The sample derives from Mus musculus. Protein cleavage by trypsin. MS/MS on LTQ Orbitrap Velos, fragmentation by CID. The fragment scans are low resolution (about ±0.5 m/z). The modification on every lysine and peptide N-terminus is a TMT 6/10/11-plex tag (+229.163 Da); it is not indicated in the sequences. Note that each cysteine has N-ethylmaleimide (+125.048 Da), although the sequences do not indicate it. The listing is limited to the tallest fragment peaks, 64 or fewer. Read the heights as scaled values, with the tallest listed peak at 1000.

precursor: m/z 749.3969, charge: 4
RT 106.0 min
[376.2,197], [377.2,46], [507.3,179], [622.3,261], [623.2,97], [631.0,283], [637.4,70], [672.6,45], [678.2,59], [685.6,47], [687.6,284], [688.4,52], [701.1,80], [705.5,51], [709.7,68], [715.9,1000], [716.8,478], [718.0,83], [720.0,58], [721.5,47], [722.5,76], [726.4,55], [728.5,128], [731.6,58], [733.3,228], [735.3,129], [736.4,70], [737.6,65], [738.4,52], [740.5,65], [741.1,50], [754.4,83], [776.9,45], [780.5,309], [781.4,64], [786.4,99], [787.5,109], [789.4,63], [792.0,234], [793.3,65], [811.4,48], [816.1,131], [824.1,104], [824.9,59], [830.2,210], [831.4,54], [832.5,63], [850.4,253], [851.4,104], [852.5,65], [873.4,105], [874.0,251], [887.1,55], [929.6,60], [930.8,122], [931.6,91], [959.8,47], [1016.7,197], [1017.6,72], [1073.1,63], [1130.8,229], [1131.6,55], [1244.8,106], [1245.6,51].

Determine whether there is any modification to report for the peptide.
No, there is none to report.

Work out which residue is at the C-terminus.
Lysine, written K.

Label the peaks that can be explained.
- 376.2: y1 +K
- 507.3: y2 +M
- 622.3: y3 +D
- 735.3: y4 +L
- 850.4: y5 +D
- 811.4: y13^2
- 631.0: b7^2
- 687.6: b8^2 +L
- 715.9: b9^2 +G
- 780.5: b10^2 +E
- 816.1: b11^2 +A
- 873.4: b12^2 +D
- 930.8: b13^2 +D
- 1016.7: b15^2 +GN
- 1130.8: b17^2 +LD
- 1244.8: b19^2 +LD
- 832.5: y5-H2O
- 377.2: y1 isotope
- 623.2: y3 isotope
- 736.4: y4 isotope
- 851.4: y5 isotope

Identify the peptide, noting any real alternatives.
* MKDWAAVLGEADDGNLDLDMK | 99%

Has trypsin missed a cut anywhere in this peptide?
It contains 1, located after K2.

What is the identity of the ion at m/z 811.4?
The signal at m/z 811.4 is annotated y13^2: the last 13 residues (GEADDGNLDLDMK), charge 2+.

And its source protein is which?
Melanoma inhibitory activity protein 2 (Mia2, Q91ZV0), residues 871 to 891.